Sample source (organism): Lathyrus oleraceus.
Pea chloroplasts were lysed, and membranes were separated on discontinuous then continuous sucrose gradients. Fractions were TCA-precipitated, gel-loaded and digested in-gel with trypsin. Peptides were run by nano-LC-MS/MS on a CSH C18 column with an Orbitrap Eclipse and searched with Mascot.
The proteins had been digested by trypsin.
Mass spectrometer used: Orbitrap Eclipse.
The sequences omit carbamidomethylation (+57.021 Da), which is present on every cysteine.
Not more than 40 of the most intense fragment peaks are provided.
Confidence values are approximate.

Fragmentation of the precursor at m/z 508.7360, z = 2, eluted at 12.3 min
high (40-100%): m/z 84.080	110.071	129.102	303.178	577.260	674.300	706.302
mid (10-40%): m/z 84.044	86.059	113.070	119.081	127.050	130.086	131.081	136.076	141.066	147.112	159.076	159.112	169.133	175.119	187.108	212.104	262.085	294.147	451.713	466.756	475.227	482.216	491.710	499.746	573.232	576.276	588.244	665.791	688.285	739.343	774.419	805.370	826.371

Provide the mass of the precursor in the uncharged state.
1015.457 Da, found by subtracting 1.00728 from the m/z and multiplying the difference by 2.

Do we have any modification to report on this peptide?
No, nothing to report.

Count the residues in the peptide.
It has 9 residues.

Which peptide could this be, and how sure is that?
  NPVEGSEER 0.99

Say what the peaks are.
y6 = 706.30 | y5 = 577.26 | y6-H2O = 688.29 | y8++ = 451.71 | y1 = 175.12 | imm E-H2O = 84.04 | y7 = 805.37 | b3-NH3 = 294.15 | b2 = 212.10

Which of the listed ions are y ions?
y1, y5, y6, y7 and y8.

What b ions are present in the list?
b2.

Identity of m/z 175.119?
Assignment for m/z 175.119: y1, i.e. the last residue (R), charge 1+.